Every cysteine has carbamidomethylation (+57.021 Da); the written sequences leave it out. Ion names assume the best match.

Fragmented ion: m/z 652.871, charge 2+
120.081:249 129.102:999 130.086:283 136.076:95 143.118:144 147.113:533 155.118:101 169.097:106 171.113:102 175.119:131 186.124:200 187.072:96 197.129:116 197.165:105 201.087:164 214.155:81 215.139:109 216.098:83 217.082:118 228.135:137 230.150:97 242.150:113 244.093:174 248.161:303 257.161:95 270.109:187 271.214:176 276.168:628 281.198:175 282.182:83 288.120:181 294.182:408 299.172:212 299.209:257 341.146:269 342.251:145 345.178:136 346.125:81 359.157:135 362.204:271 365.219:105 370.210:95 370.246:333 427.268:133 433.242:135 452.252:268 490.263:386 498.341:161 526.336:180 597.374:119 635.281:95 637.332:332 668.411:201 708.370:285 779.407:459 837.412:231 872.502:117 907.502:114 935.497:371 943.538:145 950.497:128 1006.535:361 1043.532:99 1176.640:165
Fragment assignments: 147.11 is y(1) +K | 248.16 is y(2) +T | 362.20 is y(3) +N | 433.24 is y(4) +A | 490.26 is y(5) +G | 637.33 is y(6) +F | 708.37 is y(7) +A | 779.41 is y(8) +A | 935.50 is y(10) +GV | 1006.54 is y(11) +A | 1176.64 is y(13) +GI | 186.12 is b(2) +KG | 299.21 is b(3) +I | 370.25 is b(4) +A | 427.27 is b(5) +G | 526.34 is b(6) +V | 597.37 is b(7) +A | 668.41 is b(8) +A | 872.50 is b(10) +FG | 943.54 is b(11) +A | 129.10 is y(1)-H2O | 130.09 is y(1)-NH3 | 230.15 is y(2)-H2O | 345.18 is y(3)-NH3 | 169.10 is b(2)-NH3 | 281.20 is b(3)-H2O | 282.18 is b(3)-NH3 | 271.21 is a(3) | 342.25 is a(4) | 498.34 is a(6) | 143.12 is int GI-CO | 171.11 is int GI | 216.10 is int NT | 228.14 is int AGV | 242.15 is int GIA | 299.17 is int GIAG | 120.08 is immonium F
Putative peptide: KGIAGVAAFGANTK 0.99
Mods: none | Matched intensity: 66% | Bond coverage: 13 of 13 | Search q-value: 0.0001 | Protein match: Autotransporter beta-domain protein (HMPREF0397_0697, D5RBW2) | Location: 879-892 | Species: Fusobacterium nucleatum | Measured neutral mass: 1303.727 Da

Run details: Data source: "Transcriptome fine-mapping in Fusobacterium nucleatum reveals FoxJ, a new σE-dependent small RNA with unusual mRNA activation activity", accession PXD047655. Organism of origin: Fusobacterium nucleatum subsp. nucleatum ATCC 23726. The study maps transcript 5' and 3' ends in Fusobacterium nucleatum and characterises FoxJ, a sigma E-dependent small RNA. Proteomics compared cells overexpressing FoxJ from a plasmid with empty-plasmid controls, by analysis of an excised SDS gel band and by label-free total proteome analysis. Sample conditions: strain: ATCC 23726; material: cells; genome: NZ_CP028109.1. Protein cleavage by trypsin. The mass spectrometer used was Orbitrap Fusion, with HCD as the fragmentation method.